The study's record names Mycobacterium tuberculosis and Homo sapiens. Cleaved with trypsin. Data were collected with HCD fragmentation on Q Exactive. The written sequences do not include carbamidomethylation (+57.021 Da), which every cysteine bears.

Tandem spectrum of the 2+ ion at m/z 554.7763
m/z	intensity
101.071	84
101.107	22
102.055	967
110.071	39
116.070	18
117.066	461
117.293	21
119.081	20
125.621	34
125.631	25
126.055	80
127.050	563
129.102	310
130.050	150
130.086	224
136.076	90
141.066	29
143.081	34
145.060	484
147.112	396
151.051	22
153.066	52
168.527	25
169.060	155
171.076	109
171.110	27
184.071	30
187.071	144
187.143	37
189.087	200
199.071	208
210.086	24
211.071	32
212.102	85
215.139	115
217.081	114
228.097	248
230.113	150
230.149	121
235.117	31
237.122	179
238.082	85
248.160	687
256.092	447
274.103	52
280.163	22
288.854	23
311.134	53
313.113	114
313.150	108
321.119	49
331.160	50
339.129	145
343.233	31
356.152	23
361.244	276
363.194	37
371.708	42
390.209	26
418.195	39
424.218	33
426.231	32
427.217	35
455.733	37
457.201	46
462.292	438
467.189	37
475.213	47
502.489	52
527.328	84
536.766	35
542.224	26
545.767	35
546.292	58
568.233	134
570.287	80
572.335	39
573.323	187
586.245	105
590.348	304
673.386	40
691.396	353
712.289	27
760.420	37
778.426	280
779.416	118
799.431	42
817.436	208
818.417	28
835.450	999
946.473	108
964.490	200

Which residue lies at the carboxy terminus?
Lysine, K.

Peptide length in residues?
The peptide is 11 residues long.

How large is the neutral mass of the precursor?
(m/z − 1.00728) × 2 = 1107.538 Da.

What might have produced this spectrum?
GSEGSTQTLTK, probability 0.99

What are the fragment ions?
y(1) at 147.11 | y(2) at 248.16 | y(3) at 361.24 | y(4) at 462.29 | y(5) at 590.35 | y(6) at 691.40 | y(7) at 778.43 | y(8) at 835.45 | y(9) at 964.49 | b(2) at 145.06 | b(3) at 274.10 | y(1)-H2O at 129.10 | y(1)-NH3 at 130.09 | y(2)-H2O at 230.15 | y(3)-H2O at 343.23 | y(5)-H2O at 572.34 | y(5)-NH3 at 573.32 | y(6)-H2O at 673.39 | y(7)-H2O at 760.42 | y(8)-H2O at 817.44 | y(8)-NH3 at 818.42 | y(9)-H2O at 946.47 | b(2)-H2O at 127.05 | b(3)-H2O at 256.09 | b(4)-H2O at 313.11 | a(2) at 117.07 | prec-H2O 2+ at 545.77 | internal EG-H2O at 169.06 | internal ST-H2O at 171.08 | internal EG at 187.07 | internal TL-CO at 187.14 | internal ST at 189.09 | internal SE-H2O at 199.07 | internal TQ-H2O at 212.10 | internal TL at 215.14 | internal SE at 217.08 | internal TQ at 230.11 | internal TQT-H2O at 313.15 | internal TQT at 331.16 | internal STQT at 418.20 | imm(Q) at 101.07 | imm(K) at 101.11 | imm(E) at 102.06

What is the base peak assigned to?
The ion at m/z 835.450 is y(8), corresponding to the last 8 residues (GSTQTLTK), charge 1+.

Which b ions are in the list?
b2 and b3.

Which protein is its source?
Protein S100-P (S100P, P25815, Homo sapiens), residues 20 to 30.